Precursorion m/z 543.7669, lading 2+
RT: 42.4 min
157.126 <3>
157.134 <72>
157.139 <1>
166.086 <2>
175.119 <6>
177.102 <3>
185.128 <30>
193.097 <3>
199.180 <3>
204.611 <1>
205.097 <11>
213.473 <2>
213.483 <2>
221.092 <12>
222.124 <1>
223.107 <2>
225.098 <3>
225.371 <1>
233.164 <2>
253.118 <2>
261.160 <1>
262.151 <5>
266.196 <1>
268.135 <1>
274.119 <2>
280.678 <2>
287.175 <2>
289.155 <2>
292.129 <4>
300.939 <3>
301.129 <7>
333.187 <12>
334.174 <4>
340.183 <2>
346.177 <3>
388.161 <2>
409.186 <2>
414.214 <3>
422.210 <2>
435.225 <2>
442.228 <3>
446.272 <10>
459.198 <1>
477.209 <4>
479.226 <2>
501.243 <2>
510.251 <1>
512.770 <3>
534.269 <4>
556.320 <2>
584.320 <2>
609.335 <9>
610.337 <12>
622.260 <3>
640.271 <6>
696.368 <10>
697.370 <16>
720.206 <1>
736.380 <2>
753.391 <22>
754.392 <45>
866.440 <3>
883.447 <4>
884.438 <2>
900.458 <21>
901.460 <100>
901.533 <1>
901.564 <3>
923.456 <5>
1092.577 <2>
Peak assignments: 166.086 (y1) | 193.097 (a2) | 221.092 (b2) | 253.118 (y2) | 334.174 (b3) | 459.198 (y4-H2O) | 477.209 (y4) | 622.260 (y5-H2O) | 640.271 (y5) | 866.440 (y7) | 923.456 (y8)
Match: YGLIYHSSF (65%) / YGIIYHSSF (25%)
Leucine and isoleucine cannot be told apart here.
Neutral mass: 1085.519 Da

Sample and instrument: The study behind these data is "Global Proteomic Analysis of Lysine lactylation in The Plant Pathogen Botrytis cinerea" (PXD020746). Proteolytic enzyme: trypsin. How were the spectra acquired? On Q Exactive HF, using HCD.